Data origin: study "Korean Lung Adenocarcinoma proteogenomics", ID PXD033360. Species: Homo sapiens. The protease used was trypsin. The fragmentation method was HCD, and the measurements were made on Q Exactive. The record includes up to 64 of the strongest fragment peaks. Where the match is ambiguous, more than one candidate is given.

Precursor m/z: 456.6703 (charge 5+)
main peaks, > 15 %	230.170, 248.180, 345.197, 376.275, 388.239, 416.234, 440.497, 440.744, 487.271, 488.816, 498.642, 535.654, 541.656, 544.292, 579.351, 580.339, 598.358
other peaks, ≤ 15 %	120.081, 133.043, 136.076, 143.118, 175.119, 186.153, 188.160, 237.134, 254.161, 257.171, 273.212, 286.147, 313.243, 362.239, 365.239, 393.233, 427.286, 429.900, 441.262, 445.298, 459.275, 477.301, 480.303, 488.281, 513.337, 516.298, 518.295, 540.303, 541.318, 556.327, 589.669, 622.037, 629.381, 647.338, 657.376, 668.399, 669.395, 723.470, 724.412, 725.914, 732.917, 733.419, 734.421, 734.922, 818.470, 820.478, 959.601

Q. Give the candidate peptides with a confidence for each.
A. [+229.1629]-DAAGLEC[+57.0215]K[+229.1629]PRPLHK[+229.1629] [confident, 99%]

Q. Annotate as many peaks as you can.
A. 133.04 (imm(C(cam))), 230.17 (tag ion), 254.16 (PR internal), 257.17 (y2(2+)), 345.20 (b1), 362.24 (y4(2+)), 376.28 (y1), 388.24 (a2), 416.23 (b2), 445.30 (y7(3+)), 459.28 (a3), 480.30 (y6-NH3(2+)), 487.27 (b3), 488.82 (y6(2+)), 498.64 (y8(3+)), 513.34 (y2), 516.30 (a4), 518.30 (C[+57.0215]K[+229.1629] internal), 541.66 (y9(3+)), 544.29 (b4), 579.35 (y10(3+)), 589.67 (b12(3+)), 598.36 (y11(3+)), 622.04 (y12(3+)), 629.38 (a5), 647.34 (EC[+57.0215]K[+229.1629] internal), 657.38 (b5), 723.47 (y4), 959.60 (y6-NH3)

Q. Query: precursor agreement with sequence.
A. theoretical_mz=456.6710; error=-1.6 ppm.

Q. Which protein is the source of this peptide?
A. Serrate RNA effector molecule homolog (SRRT, Q9BXP5), residues 406 to 419.